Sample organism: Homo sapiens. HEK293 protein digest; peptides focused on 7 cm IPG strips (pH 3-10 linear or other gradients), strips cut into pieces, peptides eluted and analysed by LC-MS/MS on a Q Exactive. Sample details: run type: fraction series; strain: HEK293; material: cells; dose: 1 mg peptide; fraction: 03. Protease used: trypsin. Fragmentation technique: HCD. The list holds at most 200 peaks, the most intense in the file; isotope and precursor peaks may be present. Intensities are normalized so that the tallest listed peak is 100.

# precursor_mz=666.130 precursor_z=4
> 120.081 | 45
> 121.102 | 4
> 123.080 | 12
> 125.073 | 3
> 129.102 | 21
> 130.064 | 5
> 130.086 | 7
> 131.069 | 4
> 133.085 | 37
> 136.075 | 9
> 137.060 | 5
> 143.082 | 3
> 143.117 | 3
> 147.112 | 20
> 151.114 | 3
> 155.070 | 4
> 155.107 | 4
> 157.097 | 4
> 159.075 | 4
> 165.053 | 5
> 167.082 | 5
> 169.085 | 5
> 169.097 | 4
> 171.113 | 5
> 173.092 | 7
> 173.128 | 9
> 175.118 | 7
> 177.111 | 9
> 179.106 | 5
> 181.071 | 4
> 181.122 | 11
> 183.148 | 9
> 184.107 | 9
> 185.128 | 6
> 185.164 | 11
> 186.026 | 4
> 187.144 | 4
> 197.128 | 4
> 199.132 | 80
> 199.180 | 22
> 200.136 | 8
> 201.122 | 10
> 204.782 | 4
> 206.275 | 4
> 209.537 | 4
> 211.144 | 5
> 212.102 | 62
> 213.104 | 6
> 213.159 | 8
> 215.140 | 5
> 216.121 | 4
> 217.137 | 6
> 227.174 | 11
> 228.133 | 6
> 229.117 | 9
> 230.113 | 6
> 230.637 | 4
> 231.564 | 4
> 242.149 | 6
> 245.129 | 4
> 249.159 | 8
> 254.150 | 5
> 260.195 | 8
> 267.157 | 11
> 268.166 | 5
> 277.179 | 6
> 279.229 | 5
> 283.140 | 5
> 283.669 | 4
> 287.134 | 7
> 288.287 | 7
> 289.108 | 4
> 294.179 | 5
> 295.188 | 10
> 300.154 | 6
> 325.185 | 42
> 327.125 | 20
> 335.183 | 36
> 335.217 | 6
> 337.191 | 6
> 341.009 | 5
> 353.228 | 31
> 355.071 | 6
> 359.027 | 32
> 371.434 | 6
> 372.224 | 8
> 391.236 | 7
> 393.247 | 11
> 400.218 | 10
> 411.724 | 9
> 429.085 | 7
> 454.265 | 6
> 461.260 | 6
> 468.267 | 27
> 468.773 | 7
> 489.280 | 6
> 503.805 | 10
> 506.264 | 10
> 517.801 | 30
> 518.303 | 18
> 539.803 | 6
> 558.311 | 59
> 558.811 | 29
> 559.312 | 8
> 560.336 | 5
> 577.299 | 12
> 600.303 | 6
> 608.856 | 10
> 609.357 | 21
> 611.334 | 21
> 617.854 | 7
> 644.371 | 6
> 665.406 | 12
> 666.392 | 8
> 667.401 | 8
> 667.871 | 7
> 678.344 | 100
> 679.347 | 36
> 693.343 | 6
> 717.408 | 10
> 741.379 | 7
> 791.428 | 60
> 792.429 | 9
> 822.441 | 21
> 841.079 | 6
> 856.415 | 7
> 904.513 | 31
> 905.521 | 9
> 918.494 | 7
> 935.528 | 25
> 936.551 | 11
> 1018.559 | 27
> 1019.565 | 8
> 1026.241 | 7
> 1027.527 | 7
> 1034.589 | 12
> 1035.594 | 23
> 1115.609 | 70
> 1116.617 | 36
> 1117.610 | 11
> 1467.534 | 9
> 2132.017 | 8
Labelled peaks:
- y1-18, 129.102
- y1-17, 130.086
- y1, 147.112
- internal-SAA-18, 212.102
- internal-SAA-18 iso1, 213.104
- internal-SAA, 230.113
- internal-AGI, 242.149
- y2, 260.195
- internal-GIP, 268.166
- internal-SAAG, 287.134
- internal-LAD, 300.154
- internal-IPN, 325.185
- y3, 391.236
- b7^2+, 411.724
- b8^2+, 468.267
- b8^2+ iso1, 468.773
- y4, 506.264
- b9^2+, 517.801
- b9^2+ iso1, 518.303
- y10^2+, 558.311
- y10^2+ iso1, 558.811
- y10^2+ iso2, 559.312
- y5, 577.299
- b11-18^2+, 608.856
- b11^2+, 617.854
- b12-18^2+, 644.371
- y6, 678.344
- y6 iso1, 679.347
- b14^2+, 717.408
- y7, 791.428
- y7 iso1, 792.429
- b7, 822.441
- y8, 904.513
- y8 iso1, 905.521
- b8-17, 918.494
- b8, 935.528
- y9, 1018.559
- y9 iso1, 1019.565
- b9, 1034.589
- y10, 1115.609
- y10 iso1, 1116.617
Top hit: (carb)-KHTILADIVISAAGIPNLITADMIK
Probability correct: 0.99
Alternative assignments: none
PTMs: carbamylation on the N-terminus | Elemental formula: C119H205N31O35S | Order taken from the database: K1-D7, I10-S11, A12-G14